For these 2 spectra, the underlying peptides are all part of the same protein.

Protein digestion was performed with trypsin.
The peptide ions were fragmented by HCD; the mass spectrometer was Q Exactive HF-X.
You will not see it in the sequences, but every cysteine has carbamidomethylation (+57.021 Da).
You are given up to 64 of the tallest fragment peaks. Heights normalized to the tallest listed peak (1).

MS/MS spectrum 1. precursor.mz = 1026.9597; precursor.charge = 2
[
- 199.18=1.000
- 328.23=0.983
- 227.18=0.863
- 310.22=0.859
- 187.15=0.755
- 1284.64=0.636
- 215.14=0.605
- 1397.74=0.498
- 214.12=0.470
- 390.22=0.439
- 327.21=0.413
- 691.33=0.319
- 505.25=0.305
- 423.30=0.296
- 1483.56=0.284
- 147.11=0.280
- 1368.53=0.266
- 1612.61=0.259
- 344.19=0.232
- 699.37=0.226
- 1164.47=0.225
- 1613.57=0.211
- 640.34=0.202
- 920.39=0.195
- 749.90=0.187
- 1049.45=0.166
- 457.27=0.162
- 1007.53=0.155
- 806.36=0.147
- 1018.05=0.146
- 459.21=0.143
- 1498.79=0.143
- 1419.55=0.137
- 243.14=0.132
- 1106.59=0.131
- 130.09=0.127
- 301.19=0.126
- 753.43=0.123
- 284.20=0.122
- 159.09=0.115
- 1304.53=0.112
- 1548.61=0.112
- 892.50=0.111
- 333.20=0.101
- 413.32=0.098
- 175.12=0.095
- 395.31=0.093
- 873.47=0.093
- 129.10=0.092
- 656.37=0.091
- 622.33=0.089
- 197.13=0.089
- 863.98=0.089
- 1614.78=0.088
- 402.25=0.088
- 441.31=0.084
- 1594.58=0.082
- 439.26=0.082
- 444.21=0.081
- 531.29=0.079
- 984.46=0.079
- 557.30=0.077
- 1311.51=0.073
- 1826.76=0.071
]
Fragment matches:
y1	147.11
y2	333.20
y3	390.22
y4	505.25
y5	691.33
y6	806.36
y8	1049.45
y9	1164.47
y10	1311.51
y11	1368.53
y12	1483.56
y13	1612.61
y15	1826.76
b2	227.18
b3	328.23
b4	441.31
y1-H2O	129.10
y1-NH3	130.09
y11-CH4SO	1304.53
y13-CH4SO	1548.61
y13-H2O	1594.58
b3-H2O	310.22
b4-H2O	423.30
a2	199.18
a4	413.32
int. IT-CO	187.15
int. IT-H2O	197.13
int. IT	215.14
int. IE	243.14
int. TIE	344.19
int. ITIE	457.27
int. TIED	459.21
immonium W	159.09
ID: IITIEDGM(ox)DENDWDGWK
Estimated confidence: very high, 99%

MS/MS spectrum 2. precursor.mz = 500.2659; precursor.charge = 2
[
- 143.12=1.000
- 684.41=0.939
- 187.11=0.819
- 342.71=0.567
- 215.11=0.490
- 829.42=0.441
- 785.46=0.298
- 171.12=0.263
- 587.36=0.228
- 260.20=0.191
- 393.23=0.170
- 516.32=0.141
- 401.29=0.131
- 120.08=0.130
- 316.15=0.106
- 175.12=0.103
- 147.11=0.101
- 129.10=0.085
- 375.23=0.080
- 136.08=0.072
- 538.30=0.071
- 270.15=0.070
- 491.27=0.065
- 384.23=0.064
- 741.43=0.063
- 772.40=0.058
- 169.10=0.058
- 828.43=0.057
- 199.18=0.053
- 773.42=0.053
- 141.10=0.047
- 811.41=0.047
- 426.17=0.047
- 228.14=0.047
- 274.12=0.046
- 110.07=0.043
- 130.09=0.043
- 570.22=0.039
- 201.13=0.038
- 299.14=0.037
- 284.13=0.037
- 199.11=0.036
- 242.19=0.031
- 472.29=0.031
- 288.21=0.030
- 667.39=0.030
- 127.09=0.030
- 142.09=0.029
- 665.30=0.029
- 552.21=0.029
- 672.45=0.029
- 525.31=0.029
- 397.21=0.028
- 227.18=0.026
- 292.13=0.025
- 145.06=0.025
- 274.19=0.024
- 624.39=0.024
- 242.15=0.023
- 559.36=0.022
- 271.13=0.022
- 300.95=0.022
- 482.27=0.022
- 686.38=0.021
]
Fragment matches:
y1	147.11
y2	260.20
y3	375.23
y4	538.30
y6	772.40
y7	829.42
b2	171.12
b3	228.14
y1-H2O	129.10
y1-NH3	130.09
y2-H2O	242.19
y7-H2O	811.41
a2	143.12
int. GSF-H2O	274.12
int. GSF	292.13
int. FYN(deam)	426.17
immonium F	120.08
immonium Y	136.08
ID: GLGSFYN(deam)LK
Estimated confidence: very high, 99%

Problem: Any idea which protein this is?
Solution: Enolase (eno, A0AAW9JYH5, Carnobacterium maltaromaticum).

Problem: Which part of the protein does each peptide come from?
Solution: IITIEDGMDENDWDGWK (286-302), GLGSFYNLK (424-432).

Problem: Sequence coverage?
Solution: Coverage = 26/434 residues = 6%.